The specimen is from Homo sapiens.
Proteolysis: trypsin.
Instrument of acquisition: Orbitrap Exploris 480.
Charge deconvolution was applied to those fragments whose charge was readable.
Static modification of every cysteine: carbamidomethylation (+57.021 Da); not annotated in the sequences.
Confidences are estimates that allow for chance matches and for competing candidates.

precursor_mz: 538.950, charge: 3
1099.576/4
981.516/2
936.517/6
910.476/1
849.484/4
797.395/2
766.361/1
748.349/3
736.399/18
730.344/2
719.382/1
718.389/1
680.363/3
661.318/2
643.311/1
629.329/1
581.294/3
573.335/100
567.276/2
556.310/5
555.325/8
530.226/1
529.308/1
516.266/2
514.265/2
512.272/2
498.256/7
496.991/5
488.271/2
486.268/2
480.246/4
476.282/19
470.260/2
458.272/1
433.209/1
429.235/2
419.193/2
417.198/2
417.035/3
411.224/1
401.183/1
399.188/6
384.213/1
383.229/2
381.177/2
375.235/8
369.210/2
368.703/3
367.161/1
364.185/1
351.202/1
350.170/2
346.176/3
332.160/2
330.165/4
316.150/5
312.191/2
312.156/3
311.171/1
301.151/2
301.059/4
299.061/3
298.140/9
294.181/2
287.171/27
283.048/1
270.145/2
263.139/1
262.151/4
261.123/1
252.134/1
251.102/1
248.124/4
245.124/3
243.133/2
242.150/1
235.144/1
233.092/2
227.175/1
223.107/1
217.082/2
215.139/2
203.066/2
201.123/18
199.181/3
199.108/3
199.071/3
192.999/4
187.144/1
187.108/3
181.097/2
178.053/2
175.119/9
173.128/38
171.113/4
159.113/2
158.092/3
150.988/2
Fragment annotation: y1 = 175.119 | y2 = 262.151 | y3 = 375.235 | y4 = 476.282 | y5 = 573.335 | y5++ = 287.171 | y6 = 736.399 | y6++ = 368.703 | y7 = 849.484 | y8 = 936.517 | y9 = 1099.576 | b2 = 201.123 | b3 = 330.165 | b4 = 417.198 | b5 = 516.266 | b7 = 766.361 | y1-NH3 = 158.092 | y2-NH3 = 245.124 | y4-H2O = 458.272 | y5-H2O = 555.325 | y5-NH3 = 556.310 | y6-H2O = 718.389 | b3-H2O = 312.156 | b4-H2O = 399.188 | b5-H2O = 498.256 | b6-H2O = 661.318 | b7-H2O = 748.349 | a2 = 173.128 | a5 = 488.271 | int. SV-CO = 159.113 | int. PT-CO = 171.113 | int. PT-H2O = 181.097 | int. SV = 187.108 | int. TL-CO = 187.144 | int. ES-H2O = 199.071 | int. PT = 199.108 | int. TL = 215.139 | int. ES = 217.082 | int. YS-CO = 223.107 | int. YS-H2O = 233.092 | int. VY-CO = 235.144 | int. LE = 243.133 | int. YS = 251.102 | int. YP = 261.123 | int. VY = 263.139 | int. PTL-H2O = 294.181 | int. ESV-H2O = 298.140 | int. PTL = 312.191 | int. ESV = 316.150 | int. SVY-H2O = 332.160 | int. YSL-H2O = 346.176 | int. SVY = 350.170 | int. YSL = 364.185 | int. LESV = 429.235
Interpretation: SLESVYSLYPTLSR, 99%
Modified residues: none | Chemical formula: C73H115N17O24 | Theoretical neutral mass: 1613.8301 Da | Bonds covered: 12 of 13 | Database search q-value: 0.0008 | From protein: Serine-protein kinase ATM (ATM, Q13315) | Precursor neutral mass: 1613.828 Da | Stretches of unproven order: S1-L2